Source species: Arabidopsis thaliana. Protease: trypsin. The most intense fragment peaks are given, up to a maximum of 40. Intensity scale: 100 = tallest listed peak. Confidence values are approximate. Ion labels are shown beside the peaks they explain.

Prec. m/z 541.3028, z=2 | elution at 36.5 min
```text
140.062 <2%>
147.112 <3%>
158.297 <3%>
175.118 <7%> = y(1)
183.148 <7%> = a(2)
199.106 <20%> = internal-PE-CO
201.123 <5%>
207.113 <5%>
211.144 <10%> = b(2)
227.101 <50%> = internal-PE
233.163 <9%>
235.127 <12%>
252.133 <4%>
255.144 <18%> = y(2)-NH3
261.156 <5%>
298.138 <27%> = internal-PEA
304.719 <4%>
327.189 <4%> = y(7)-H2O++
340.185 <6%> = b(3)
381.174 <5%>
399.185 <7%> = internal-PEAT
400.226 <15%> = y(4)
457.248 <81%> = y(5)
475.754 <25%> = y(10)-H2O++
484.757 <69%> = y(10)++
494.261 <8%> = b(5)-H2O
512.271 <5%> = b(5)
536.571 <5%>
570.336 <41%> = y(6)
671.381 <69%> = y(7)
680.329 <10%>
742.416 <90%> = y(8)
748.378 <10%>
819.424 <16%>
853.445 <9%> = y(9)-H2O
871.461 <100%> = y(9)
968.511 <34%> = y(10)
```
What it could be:
#1 LPEATLGGAPR - uncertain, 50%
#2 LPEATIGGAPR - uncertain, 50%